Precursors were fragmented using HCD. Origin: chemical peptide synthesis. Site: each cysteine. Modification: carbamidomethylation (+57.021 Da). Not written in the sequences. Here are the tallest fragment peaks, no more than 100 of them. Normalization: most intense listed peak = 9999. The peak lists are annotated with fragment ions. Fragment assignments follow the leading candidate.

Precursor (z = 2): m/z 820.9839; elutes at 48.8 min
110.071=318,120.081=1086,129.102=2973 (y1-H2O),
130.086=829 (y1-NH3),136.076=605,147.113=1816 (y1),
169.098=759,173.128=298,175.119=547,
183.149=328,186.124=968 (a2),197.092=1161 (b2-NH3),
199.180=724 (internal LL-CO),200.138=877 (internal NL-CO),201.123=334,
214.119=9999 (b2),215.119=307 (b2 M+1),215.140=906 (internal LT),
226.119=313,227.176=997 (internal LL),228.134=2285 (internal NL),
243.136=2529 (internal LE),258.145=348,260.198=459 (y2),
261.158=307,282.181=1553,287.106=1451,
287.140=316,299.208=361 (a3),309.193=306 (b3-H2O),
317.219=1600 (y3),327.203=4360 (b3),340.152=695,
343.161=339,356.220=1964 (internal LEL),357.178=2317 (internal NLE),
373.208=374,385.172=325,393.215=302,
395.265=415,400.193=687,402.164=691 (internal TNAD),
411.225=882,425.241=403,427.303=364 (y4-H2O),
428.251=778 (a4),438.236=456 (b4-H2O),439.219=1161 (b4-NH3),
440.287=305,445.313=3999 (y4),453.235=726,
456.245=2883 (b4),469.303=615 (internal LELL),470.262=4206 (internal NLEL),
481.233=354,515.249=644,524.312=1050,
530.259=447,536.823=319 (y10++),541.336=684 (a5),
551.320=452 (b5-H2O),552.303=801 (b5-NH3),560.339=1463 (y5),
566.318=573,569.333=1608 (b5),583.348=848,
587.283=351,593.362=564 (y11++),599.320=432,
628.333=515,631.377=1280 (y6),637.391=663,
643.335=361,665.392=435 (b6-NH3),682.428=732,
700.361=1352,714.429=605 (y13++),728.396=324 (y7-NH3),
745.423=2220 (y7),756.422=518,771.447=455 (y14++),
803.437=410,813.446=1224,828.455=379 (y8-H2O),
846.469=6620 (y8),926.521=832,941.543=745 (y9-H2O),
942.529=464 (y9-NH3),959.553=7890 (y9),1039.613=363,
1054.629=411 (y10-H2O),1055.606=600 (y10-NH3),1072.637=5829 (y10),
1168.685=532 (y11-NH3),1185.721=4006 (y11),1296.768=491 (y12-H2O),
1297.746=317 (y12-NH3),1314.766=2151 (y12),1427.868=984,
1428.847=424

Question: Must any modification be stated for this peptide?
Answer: Nope.

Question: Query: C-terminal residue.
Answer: Lysine, K.

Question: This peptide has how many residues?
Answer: It has 15 residues.

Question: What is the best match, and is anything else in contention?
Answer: VNLELLLTNADKGLK
Reliability: confident

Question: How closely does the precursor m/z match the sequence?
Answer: We calculate m/z 820.9827, so the error is +1.4 ppm.